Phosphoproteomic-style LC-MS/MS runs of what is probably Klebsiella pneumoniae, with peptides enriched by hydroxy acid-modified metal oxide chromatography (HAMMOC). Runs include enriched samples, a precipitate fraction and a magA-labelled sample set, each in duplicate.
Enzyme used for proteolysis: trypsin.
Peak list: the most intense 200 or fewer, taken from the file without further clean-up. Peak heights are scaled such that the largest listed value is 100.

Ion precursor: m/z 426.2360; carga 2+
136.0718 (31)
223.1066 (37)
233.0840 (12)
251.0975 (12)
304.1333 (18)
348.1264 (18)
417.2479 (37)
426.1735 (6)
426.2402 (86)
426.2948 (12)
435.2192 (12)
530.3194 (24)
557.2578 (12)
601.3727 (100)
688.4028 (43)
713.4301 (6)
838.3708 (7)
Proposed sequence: YSALIER
How sure: fairly high
PTMs: none | Molecular formula: C38H62N10O12 | Explained intensity: 87% | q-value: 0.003 | Precursor neutral mass: 850.457 Da | Order taken from the database: I5-R7
Ions assigned: 417.2479 y3 | 530.3194 y4 | 601.3727 y5 | 688.4028 y6 | 251.0975 b2 | 435.2192 b4 | 233.0840 b2-H2O | 304.1333 b3-H2O | 136.0718 a1 | 223.1066 a2 | 426.2402 parent^2+